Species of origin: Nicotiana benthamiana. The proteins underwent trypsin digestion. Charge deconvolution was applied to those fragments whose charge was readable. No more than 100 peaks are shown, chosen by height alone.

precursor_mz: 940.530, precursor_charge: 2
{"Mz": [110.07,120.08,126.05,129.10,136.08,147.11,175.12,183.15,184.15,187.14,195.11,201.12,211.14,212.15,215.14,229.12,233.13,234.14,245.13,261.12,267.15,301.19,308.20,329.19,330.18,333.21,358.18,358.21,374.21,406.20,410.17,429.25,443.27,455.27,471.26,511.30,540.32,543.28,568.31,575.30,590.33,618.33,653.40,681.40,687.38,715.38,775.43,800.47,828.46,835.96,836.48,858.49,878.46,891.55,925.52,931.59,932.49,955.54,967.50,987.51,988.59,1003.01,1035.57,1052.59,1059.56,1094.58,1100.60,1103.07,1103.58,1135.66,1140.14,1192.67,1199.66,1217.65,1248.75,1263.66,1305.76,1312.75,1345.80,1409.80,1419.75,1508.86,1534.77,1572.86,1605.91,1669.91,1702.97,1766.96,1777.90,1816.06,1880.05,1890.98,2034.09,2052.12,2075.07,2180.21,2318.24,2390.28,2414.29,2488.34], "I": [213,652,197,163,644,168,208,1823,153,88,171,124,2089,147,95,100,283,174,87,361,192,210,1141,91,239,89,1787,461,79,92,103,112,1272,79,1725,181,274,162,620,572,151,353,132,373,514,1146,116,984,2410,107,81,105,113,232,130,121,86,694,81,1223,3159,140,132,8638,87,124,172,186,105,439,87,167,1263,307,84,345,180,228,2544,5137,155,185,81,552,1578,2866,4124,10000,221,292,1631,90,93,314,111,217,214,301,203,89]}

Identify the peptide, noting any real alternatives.
LPPYPLFPPGLIPGM[+15.9949]VR
Assignment confidence: very strong
Also possible: nothing close

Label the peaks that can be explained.
120.08 [immonium F] | 136.08 [immonium Y] | 175.12 [y(1)] | 183.15 [a(2)] | 184.15 [a(2) M+1] | 195.11 [internal PP] | 211.14 [b(2)] | 212.15 [b(2) M+1] | 233.13 [internal PY-CO] | 245.13 [internal FP] | 261.12 [internal PY] | 308.20 [b(3)] | 358.18 [internal PPY] | 358.21 [internal PLF] | 374.21 [internal YPL] | 443.27 [a(4)] | 455.27 [internal PLFP] | 471.26 [b(4)] | 511.30 [y(5)-CH4SO] | 540.32 [a(5)] | 568.31 [b(5)] | 575.30 [y(5)] | 618.33 [internal PYPLF] | 653.40 [a(6)] | 681.40 [b(6)] | 715.38 [internal PPYPLF] | 800.47 [a(7)] | 828.46 [b(7)] | 858.49 [y(8)] | 891.55 [y(9)-CH4SO] | 925.52 [b(8)] | 955.54 [y(9)] | 988.59 [y(10)-CH4SO] | 1035.57 [y(10)-NH3] | 1052.59 [y(10)] | 1135.66 [y(11)-CH4SO] | 1192.67 [b(11)] | 1199.66 [y(11)] | 1248.75 [y(12)-CH4SO] | 1305.76 [b(12)] | 1312.75 [y(12)] | 1345.80 [y(13)-CH4SO] | 1409.80 [y(13)] | 1508.86 [y(14)-CH4SO] | 1572.86 [y(14)] | 1605.91 [y(15)-CH4SO] | 1669.91 [y(15)] | 1702.97 [y(16)-CH4SO] | 1766.96 [y(16)] | 1880.05 [parent]

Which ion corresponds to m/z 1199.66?
At m/z 1199.66: y(11), corresponding to the last 11 residues (FPPGLIPGMVR), charge 1+.

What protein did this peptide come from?
Calcium homeostasis endoplasmic reticulum protein-like (LOC104248234, A0A1U7YF76, Nicotiana sylvestris), residues 507 to 523 (not unique: other genes encoding it, 2).

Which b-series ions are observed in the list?
b2, b3, b4, b5, b6, b7, b8, b11 and b12.

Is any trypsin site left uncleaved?
None.